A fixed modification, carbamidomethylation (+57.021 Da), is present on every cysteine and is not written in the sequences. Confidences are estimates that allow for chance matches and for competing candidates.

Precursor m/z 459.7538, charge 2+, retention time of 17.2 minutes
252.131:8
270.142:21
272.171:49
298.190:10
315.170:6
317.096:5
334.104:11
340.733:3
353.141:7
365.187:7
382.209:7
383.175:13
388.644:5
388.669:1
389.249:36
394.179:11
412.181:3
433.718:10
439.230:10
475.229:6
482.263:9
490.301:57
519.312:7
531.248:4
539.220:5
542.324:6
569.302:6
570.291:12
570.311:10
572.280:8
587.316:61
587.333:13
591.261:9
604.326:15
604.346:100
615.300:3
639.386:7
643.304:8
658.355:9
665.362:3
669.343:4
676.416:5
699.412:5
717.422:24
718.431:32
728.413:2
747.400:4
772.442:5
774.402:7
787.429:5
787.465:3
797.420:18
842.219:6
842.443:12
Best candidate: SNINTLTR
Estimated probability: 95%
Chemical formula: C37H67N13O14; Monoisotopic mass: 917.4930 Da; Error: +0.0 ppm; Intensity explained: 41%; Backbone bonds with an ion: 4 of 7; Precursor neutral mass: 917.493 Da; Order not fixed by the main ion series: S1-N2, L6-R8
Ions assigned:
252.131:8 <?>
270.142:21 <?>
272.171:49 <?>
298.190:10 <?>
315.170:6 <b3>
317.096:5 <?>
334.104:11 <?>
340.733:3 <?>
353.141:7 <?>
365.187:7 <?>
382.209:7 <?>
383.175:13 <?>
388.644:5 <?>
388.669:1 <?>
389.249:36 <y3>
394.179:11 <?>
412.181:3 <b4-NH3>
433.718:10 <?>
439.230:10 <?>
475.229:6 <?>
482.263:9 <?>
490.301:57 <y4>
519.312:7 <?>
531.248:4 <?>
539.220:5 <?>
542.324:6 <?>
569.302:6 <?>
570.291:12 <?>
570.311:10 <?>
572.280:8 <?>
587.316:61 <y5-NH3>
587.333:13 <?>
591.261:9 <?>
604.326:15 <?>
604.346:100 <y5>
615.300:3 <?>
639.386:7 <?>
643.304:8 <?>
658.355:9 <?>
665.362:3 <?>
669.343:4 <?>
676.416:5 <?>
699.412:5 <y6-H2O>
717.422:24 <y6>
718.431:32 <?>
728.413:2 <?>
747.400:4 <?>
772.442:5 <?>
774.402:7 <?>
787.429:5 <?>
787.465:3 <?>
797.420:18 <?>
842.219:6 <?>
842.443:12 <?>

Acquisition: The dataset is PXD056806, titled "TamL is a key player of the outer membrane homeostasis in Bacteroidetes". Species sampled: Flavobacterium johnsoniae. Sample details: medium: CYE medium. The digest was prepared with trypsin. Mass spectrometer used: timsTOF Pro.